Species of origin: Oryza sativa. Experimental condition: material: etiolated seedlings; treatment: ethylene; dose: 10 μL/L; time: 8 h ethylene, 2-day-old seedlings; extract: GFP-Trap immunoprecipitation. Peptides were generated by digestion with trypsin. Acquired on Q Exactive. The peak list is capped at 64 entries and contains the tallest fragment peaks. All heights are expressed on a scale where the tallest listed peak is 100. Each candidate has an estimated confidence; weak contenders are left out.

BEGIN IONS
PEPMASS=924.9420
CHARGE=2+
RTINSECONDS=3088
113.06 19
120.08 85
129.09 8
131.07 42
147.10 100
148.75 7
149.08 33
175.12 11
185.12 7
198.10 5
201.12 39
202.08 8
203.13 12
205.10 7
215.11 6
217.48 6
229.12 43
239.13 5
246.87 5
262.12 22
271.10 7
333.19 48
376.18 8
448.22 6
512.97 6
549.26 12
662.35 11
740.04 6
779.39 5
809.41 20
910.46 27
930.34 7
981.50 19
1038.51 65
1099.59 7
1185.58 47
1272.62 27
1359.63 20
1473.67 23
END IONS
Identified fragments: 175.12 [y1 +R], 333.19 [y3 +TG], 448.22 [y4 +D], 549.26 [y5 +T], 662.35 [y6 +L], 809.41 [y7 +F], 910.46 [y8 +T], 981.50 [y9 +A], 1038.51 [y10 +G], 1185.58 [y11 +F], 1272.62 [y12 +S], 1359.63 [y13 +S], 1473.67 [y14 +N], 229.12 [b2 +DL], 376.18 [b3 +F], 215.11 [y2-NH3], 201.12 [a2], 202.08 [int(NS)], 262.12 [int(FN)], 120.08 [immonium F]
Plausible peptides: {"DLFNSSFGATFLTDTGR": "very strong"}
Molecular formula: C82H121N21O28 | Calculated mass: 1847.8690 Da | Mass error: +0.2 ppm | Explained intensity: 65% | Neutral mass: 1847.869 Da